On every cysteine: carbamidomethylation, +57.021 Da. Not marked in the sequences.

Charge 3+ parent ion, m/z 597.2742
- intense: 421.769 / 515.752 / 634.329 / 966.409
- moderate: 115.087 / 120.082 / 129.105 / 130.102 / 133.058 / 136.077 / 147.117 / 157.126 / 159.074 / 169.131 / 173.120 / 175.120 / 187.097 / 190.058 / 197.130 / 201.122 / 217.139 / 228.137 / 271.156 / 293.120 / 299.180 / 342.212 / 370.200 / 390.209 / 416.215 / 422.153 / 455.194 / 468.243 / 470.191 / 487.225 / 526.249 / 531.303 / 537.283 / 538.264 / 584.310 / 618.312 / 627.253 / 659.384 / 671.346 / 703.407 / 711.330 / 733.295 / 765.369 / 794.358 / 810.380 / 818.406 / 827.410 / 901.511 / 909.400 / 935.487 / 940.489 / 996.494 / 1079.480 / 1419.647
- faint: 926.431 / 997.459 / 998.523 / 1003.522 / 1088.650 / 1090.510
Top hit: AAVGAPDEIGDCPFSQR
Estimated probability: 99%
Mass error: -5.2 ppm
Intensity explained: 34%
Bonds covered: 8 of 16
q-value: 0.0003
Taxon: Cucumis melo
Residues the ladder does not order: A1-E8, S15-Q16
Assignments: a2 at 115.087 | imm(F) at 120.082 | y1 at 175.120 | y3-NH3++ at 187.097 | y3 at 390.209 | y7++ at 455.194 | y4 at 537.283 | y5 at 634.329 | b8 at 711.330 | y6 at 794.358 | y7 at 909.400 | y8 at 966.409 | y9 at 1079.480

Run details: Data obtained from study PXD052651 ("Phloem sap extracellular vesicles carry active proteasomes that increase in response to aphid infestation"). The sample was prepared from Cucumis melo var. momordica. Recorded for this sample: material: phloem sap extracellular vesicles. The proteins underwent trypsin digestion. Acquisition was done on TripleTOF 5600.